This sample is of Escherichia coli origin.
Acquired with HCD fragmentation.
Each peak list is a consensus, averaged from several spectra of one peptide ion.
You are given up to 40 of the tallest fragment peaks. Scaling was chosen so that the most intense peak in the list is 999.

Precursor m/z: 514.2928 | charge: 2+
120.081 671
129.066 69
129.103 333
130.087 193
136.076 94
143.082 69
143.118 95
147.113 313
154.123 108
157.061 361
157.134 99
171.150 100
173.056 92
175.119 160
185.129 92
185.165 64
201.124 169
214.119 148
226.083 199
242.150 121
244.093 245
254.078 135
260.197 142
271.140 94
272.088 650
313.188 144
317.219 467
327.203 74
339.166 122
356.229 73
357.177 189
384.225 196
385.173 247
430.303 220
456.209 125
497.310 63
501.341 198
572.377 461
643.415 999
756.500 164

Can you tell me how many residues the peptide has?
11 amino acid residues.

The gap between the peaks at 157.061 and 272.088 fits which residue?
The gap is 115.027, which matches aspartate (D), residue mass 115.027.

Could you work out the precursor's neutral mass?
M = (m/z − 1.00728) × 2 = 1026.571 Da.

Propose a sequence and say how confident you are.
[Formyl]-AGDIAAAIGLK
Conf.: 0.99
Lower-ranked matches: none close

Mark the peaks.
129.066: a(2); 129.103: y(1)-H2O; 130.087: y(1)-NH3; 143.082: int. AA; 147.113: y(1); 157.061: b(2); 157.134: int. IA-CO; 173.056: int. GD; 185.129: int. IA; 214.119: int. AAA; 242.150: int. AIG; 244.093: a(3); 254.078: b(3)-H2O; 260.197: y(2); 272.088: b(3); 313.188: int. AAIG; 317.219: y(3); 327.203: int. IAAA; 357.177: a(4); 385.173: b(4); 430.303: y(4); 456.209: b(5); 501.341: y(5); 572.377: y(6); 643.415: y(7); 756.500: y(8)

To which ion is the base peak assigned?
At m/z 643.415 the ion is y(7), which denotes the last 7 residues (AAAIGLK), charge 1+.